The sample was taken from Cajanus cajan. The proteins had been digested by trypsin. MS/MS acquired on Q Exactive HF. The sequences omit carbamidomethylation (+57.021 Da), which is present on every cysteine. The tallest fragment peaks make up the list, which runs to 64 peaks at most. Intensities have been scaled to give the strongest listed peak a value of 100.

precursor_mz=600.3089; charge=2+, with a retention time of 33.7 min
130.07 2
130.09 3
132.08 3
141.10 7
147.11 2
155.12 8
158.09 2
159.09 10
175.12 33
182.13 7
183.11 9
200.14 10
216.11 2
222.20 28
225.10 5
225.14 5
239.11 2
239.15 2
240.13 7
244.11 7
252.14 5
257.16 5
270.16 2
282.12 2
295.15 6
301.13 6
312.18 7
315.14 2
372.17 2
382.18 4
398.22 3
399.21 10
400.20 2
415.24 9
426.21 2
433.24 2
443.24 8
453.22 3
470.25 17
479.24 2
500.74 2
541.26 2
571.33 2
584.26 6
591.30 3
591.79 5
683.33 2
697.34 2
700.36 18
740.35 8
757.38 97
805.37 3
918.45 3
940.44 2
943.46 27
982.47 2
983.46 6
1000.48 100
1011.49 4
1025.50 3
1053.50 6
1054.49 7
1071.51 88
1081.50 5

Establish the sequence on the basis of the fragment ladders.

Since the precursor at m/z 600.3089 has charge 2+, its neutral mass is 1198.603 Da.

y ions: C-terminus first, starting mass water plus a proton (19.018):
y1 175.12: +156.10 = R
y2 312.18: +137.06 = H
y3 399.21: +87.03 = S
y4 470.25: +71.04 = A
y6 700.36: +230.11 = perhaps E + T, or M + V (order unknown)
y7 757.38: +57.02 = G
y8 943.46: +186.08 = W
y9 1000.48: +57.02 = G
y10 1071.51: +71.03 = A
End of the y ladder to MH+: 128.10 = K

Reading the b ions from the N-terminus, with a proton (1.007) as the start:
b2 200.14: +199.13 = perhaps A + K (order unknown)
b3 257.16: +57.02 = G
b4 443.24: +186.08 = W
b(n) 1025.50: +582.26 = an unresolved gap
Gap from the last b ion to MH+ - H2O: 156.10 = R

Partial sequence: KAGWG[230.11 Da]ASHR.

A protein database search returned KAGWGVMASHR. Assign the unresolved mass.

230.11 Da is VM, whose residues add up to 230.109.
The whole peptide comes to 1198.603 Da, against 1198.603 measured.

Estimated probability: 0.99
Peak annotations: 158.09 y1-NH3, 159.09 imm W, 175.12 y1, 182.13 b2-H2O, 183.11 b2-NH3, 200.14 b2, 216.11 internal GW-CO, 225.10 internal SH, 239.15 b3-H2O, 240.13 b3-NH3, 244.11 internal GW, 257.16 b3, 295.15 y2-NH3, 301.13 internal GWG, 312.18 y2, 315.14 internal AGW, 372.17 internal AGWG, 382.18 y3-NH3, 399.21 y3, 400.20 internal GWGV, 415.24 a4, 426.21 b4-NH3, 443.24 b4, 453.22 y4-NH3, 470.25 y4, 500.74 y9^2, 584.26 y5-NH3, 591.30 precursor-H2O^2, 591.79 precursor-NH3^2, 683.33 y6-NH3, 700.36 y6, 740.35 y7-NH3, 757.38 y7, 943.46 y8, 982.47 y9-H2O, 983.46 y9-NH3, 1000.48 y9, 1025.50 b10, 1053.50 y10-H2O, 1054.49 y10-NH3, 1071.51 y10